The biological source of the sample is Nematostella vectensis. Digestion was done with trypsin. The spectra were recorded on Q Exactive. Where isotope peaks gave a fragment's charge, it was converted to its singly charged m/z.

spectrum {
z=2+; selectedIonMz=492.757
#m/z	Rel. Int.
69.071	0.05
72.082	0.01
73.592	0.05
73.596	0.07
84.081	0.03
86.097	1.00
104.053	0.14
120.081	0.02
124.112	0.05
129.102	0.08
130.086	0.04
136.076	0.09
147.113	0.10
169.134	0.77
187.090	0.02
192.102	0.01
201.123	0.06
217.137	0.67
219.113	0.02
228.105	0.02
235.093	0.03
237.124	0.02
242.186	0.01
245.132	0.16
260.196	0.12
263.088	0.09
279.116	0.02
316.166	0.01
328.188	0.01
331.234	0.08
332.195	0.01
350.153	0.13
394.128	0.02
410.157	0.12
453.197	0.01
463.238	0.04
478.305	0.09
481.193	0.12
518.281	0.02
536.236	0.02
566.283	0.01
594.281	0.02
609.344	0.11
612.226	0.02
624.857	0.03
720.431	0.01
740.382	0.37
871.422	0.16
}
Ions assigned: 84.081 [immonium K-NH3], 86.097 [immonium L/I], 104.053 [immonium M], 120.081 [immonium F], 129.102 [y1-H2O], 130.086 [y1-NH3], 147.113 [y1], 217.137 [a2], 219.113 [FA internal], 235.093 [MM-CO internal], 242.186 [y2-H2O], 245.132 [b2], 260.196 [y2], 263.088 [MM internal], 279.116 [MF internal], 331.234 [y3], 332.195 [FAL internal], 350.153 [MFA internal], 394.128 [MMM internal], 410.157 [MMF internal], 463.238 [MFAL internal], 478.305 [y4], 481.193 [MMFA internal], 609.344 [y5], 740.382 [y6], 871.422 [y7]
First choice: IMMMFALK [99%]
Modified residues: none | Elemental formula: C45H77N9O9S3 | Calculated monoisotopic mass: 983.5006 Da | Matched intensity: 73% | Bond coverage: 7 of 7 | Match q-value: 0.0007 | Source protein: CLIC N-terminal domain-containing protein (NEMVEDRAFT_v1g242968, A7S5C0) | Taxon: Nematostella vectensis | Observed mass: 983.499 Da | Order not fixed by the main ion series: none